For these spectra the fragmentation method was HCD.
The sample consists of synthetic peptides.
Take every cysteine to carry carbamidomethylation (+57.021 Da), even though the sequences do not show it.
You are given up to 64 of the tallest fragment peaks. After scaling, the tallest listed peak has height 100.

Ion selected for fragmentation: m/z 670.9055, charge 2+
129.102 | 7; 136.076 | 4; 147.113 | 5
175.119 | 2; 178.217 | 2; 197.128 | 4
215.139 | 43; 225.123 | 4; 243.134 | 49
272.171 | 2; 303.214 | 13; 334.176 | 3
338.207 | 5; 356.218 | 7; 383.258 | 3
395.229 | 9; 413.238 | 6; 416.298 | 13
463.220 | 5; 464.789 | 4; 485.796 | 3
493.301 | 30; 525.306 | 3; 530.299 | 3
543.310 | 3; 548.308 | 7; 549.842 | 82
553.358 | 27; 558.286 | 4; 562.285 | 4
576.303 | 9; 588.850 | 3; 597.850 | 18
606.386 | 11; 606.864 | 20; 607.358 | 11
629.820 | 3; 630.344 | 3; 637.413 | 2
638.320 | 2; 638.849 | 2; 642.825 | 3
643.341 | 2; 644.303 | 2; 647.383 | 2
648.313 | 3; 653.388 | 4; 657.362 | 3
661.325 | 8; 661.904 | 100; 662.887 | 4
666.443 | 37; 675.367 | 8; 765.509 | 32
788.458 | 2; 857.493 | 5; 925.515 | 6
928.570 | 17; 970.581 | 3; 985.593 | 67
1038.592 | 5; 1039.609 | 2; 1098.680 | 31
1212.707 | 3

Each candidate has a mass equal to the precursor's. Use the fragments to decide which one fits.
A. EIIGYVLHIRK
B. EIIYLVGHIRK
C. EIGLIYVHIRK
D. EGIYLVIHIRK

A.

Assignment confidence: 99%
Annotated peaks:
  129.102 y1-18
  136.076 Imm-Y
  147.113 y1
  215.139 a2
  225.123 b2-18
  243.134 b2
  303.214 y2
  334.176 int(IGY)
  338.207 b3-18
  356.218 b3
  383.258 y6(2+)
  395.229 b4-18
  413.238 b4
  416.298 y3
  464.789 y7(2+)
  493.301 y8(2+)
  548.308 a5
  549.842 y9(2+)
  553.358 y4
  558.286 b5-18
  576.303 b5
  588.850 b10-18(2+)
  597.850 b10(2+)
  606.386 y10(2+)
  657.362 b6-18
  661.904 precursor-18(2+)
  666.443 y5
  675.367 b6
  765.509 y6
  788.458 b7
  925.515 b8
  928.570 y7
  985.593 y8
  1038.592 b9
  1098.680 y9